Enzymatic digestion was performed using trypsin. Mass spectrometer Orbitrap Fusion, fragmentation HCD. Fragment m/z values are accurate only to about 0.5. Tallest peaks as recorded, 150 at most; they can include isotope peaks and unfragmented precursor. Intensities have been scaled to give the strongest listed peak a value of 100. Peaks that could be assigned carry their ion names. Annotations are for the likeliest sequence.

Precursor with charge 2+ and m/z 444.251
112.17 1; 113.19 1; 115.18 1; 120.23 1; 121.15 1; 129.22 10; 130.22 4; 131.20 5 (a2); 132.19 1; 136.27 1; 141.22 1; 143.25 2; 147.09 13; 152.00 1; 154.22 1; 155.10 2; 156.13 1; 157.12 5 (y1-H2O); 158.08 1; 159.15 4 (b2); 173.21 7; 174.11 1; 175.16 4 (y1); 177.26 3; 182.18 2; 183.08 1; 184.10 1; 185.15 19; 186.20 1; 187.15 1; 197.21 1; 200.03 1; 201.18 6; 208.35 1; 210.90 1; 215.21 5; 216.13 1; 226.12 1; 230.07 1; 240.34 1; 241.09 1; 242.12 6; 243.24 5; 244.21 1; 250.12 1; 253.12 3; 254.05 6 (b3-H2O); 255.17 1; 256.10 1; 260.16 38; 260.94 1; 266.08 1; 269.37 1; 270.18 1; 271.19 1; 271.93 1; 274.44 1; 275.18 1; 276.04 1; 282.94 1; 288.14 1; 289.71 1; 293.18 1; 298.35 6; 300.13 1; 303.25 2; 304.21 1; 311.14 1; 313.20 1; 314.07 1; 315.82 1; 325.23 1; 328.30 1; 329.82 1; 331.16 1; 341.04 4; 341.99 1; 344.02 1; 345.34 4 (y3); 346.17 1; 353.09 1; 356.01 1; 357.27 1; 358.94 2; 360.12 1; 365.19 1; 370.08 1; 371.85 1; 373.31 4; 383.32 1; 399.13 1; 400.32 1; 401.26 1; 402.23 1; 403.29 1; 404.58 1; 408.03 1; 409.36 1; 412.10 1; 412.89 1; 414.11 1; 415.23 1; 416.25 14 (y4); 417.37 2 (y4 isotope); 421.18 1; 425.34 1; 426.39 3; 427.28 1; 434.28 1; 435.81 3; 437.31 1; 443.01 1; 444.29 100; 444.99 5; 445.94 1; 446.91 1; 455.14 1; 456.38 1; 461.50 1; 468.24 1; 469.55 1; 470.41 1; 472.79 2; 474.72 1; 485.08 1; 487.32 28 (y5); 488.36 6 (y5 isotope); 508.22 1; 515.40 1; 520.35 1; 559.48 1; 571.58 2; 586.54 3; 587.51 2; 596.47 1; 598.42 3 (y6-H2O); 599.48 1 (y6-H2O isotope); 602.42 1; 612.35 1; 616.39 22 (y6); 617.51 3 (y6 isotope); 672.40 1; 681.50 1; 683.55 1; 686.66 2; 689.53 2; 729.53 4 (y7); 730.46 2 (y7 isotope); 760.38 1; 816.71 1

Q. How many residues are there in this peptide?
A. A total of 9 residues.

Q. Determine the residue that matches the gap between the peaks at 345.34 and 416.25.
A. Gap 70.91: alanine (A), residue mass 71.04.

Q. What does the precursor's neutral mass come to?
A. (m/z − 1.00728) × 2 = 886.487 Da.

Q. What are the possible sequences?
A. ASLEAAGLR (prob. 0.99)

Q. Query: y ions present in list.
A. y1, y3, y4, y5, y6 and y7.

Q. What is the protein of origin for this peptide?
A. Multifunctional fusion protein (aroK, A0A2N9AUD2), residues 267 to 275 (not unique: other genes encoding it, 1).

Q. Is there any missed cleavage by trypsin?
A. Missed sites: 0.

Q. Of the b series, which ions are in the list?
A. b2.